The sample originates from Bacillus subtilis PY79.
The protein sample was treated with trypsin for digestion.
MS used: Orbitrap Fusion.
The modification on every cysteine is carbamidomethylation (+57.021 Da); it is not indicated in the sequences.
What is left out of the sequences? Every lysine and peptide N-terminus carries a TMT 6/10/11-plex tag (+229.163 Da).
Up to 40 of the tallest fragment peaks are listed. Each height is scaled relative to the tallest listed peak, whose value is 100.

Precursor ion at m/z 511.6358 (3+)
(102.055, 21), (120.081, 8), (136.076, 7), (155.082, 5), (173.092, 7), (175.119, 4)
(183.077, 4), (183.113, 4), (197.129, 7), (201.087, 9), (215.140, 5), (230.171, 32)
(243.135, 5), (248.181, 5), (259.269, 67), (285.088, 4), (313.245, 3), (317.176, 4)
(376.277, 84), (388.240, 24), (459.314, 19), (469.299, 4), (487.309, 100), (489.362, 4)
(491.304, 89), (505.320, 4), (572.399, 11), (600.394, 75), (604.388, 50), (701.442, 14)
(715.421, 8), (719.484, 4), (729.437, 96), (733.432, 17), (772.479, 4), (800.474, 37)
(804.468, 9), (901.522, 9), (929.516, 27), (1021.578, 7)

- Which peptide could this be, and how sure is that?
  GTVIEAELDK
Match confidence: near certain

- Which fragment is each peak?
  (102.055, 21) imm. E, (120.081, 8) n/a, (136.076, 7) n/a, (155.082, 5) n/a, (173.092, 7) int(EA-CO), (175.119, 4) n/a
(183.077, 4) int(EA-H2O), (183.113, 4) n/a, (197.129, 7) n/a, (201.087, 9) int(EA), (215.140, 5) int(IE-CO), (230.171, 32) intact tag
(243.135, 5) int(IE), (248.181, 5) n/a, (259.269, 67) n/a, (285.088, 4) n/a, (313.245, 3) n/a, (317.176, 4) n/a
(376.277, 84) y1, (388.240, 24) b2, (459.314, 19) a3, (469.299, 4) b3-H2O, (487.309, 100) b3, (489.362, 4) n/a
(491.304, 89) y2, (505.320, 4) n/a, (572.399, 11) a4, (600.394, 75) b4, (604.388, 50) y3, (701.442, 14) a5
(715.421, 8) y4-H2O, (719.484, 4) n/a, (729.437, 96) b5, (733.432, 17) y4, (772.479, 4) a6, (800.474, 37) b6
(804.468, 9) y5, (901.522, 9) a7, (929.516, 27) b7, (1021.578, 7) n/a

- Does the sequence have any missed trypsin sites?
  No missed sites.

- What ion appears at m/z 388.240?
  The ion b2 gives the peak at m/z 388.240; it corresponds to the first 2 residues (GT), charge 1+.

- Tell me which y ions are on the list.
  y1, y2, y3, y4 and y5.